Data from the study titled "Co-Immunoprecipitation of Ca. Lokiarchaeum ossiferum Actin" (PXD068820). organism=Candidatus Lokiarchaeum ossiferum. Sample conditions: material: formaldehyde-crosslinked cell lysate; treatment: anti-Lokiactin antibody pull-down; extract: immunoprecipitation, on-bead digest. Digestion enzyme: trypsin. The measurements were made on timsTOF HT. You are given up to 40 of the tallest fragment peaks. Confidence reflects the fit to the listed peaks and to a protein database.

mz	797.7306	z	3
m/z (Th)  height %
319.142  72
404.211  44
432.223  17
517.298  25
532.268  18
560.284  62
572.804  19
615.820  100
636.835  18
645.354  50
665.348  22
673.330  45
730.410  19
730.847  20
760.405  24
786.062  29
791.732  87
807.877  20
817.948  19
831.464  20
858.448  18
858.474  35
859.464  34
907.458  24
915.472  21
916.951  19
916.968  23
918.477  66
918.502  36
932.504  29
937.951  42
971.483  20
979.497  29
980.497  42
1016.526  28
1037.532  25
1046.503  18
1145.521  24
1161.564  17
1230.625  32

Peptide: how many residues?
Peptide length = 22 residues.

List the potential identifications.
#1 NGFIQSLK(carb)DDPSQSTNVLGEAK	fairly high, 90%

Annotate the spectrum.
319.142 (b3) | 404.211 (y4) | 432.223 (b4) | 517.298 (y5) | 560.284 (b5) | 615.820 (y12^2) | 673.330 (b12^2) | 730.410 (y7) | 730.847 (y14^2) | 760.405 (b7) | 791.732 (p-H2O^3) | 807.877 (y15-NH3^2) | 831.464 (y8) | 907.458 (y17-H2O^2) | 918.477 (y9) | 937.951 (b17^2) | 971.483 (y18-H2O^2) | 980.497 (y18^2) | 1161.564 (b10) | 1230.625 (y12)

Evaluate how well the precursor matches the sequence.
The m/z calculates to 797.7311, so the error is -0.6 ppm.

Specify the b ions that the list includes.
b3, b4, b5, b7, b10, b12 and b17.

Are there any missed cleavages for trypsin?
No.